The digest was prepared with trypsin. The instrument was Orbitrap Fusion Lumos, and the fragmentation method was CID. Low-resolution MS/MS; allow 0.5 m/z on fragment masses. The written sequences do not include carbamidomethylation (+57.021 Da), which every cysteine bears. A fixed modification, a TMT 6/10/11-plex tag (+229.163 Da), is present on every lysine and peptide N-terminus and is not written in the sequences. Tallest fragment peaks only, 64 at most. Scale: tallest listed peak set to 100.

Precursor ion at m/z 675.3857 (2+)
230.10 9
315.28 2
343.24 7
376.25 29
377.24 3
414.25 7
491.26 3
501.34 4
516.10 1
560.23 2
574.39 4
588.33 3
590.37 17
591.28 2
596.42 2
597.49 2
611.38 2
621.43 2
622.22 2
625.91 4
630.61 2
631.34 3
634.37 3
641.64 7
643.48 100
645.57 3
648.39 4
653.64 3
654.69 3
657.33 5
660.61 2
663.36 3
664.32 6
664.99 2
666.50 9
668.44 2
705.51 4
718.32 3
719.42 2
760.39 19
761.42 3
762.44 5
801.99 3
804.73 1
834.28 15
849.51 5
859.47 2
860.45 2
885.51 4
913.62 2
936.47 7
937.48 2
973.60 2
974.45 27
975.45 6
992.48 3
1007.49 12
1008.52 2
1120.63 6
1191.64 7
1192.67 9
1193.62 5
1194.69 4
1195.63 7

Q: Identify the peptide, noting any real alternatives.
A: LASSGDVDK
Certainty: very strong

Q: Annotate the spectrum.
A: 315.28 a1; 343.24 b1; 376.25 y1; 377.24 y1 iso1; 414.25 b2; 491.26 y2; 501.34 b3; 588.33 b4; 590.37 y3; 591.28 y3 iso1; 666.50 precursor-H2O(2+); 705.51 y4; 760.39 b6; 761.42 b6 iso1; 762.44 y5; 849.51 y6; 859.47 b7; 936.47 y7; 937.48 y7 iso1; 974.45 b8; 975.45 b8 iso1; 1007.49 y8; 1008.52 y8 iso1

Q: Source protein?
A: SR-related and CTD-associated factor 8 (Scaf8, Q6DID3), residues 1237 to 1245.